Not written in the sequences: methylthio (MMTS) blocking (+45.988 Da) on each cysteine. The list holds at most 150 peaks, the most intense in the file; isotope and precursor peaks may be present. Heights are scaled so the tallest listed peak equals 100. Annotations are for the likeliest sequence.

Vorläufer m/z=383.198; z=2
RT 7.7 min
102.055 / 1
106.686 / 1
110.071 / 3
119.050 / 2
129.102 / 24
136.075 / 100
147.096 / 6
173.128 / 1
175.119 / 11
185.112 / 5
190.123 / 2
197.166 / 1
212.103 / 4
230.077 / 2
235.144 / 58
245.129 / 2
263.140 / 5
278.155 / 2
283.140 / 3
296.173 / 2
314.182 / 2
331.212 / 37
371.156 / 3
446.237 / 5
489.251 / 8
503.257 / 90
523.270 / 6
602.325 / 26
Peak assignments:
- 175.12: y(1) +R
- 331.21: y(3) +GV
- 446.24: y(4) +D
- 503.26: y(5) +G
- 602.33: y(6) +V
- 263.14: b(2) +YV
- 314.18: y(3)-17
- 245.13: b(2)-18
- 235.14: a(2)
- 230.08: internal GDG
- 136.08: imm(Y)
Match: YVGDGVR
Reliability: secure
Modified residues: none
Chemical formula: C33H52N10O11
Theoretical neutral mass: 764.3817 Da
Protein match: Zona pellucida AX (ZPAX, A0A1S6PDB2)
Location: 334-340
Measured neutral mass: 764.381 Da
Order not shown by the fragments: G5-V6

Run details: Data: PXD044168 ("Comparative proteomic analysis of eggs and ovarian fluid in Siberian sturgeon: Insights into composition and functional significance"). Species sampled: Acipenser baerii. Proteins were subjected to digestion with trypsin. Spectrometer: Orbitrap Exploris 480.